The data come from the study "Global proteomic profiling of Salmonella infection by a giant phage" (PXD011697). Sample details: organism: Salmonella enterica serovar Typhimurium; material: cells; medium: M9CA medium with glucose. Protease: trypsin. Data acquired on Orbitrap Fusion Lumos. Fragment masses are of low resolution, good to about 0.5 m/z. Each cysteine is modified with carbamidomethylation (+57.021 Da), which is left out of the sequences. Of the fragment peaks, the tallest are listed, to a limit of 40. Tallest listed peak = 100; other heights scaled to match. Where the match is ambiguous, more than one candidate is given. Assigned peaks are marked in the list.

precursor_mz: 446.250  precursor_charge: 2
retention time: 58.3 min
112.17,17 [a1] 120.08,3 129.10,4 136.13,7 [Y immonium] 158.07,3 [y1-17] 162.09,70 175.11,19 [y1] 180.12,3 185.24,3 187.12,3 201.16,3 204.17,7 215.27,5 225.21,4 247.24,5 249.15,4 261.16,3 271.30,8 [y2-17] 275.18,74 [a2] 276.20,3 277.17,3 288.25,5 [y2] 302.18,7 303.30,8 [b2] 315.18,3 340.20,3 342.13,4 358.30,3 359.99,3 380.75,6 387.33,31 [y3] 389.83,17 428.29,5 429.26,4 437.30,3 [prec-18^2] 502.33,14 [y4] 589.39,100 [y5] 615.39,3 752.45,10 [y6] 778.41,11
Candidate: [Delta:H(2)C(2)]-IYSDVLR
How sure: fairly confident, 85%
Monoisotopic mass: 890.4862 Da
Explained intensity: 61%
Bond coverage: 6 of 6
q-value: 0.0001
Neutral mass: 890.485 Da
Stretches of unproven order: none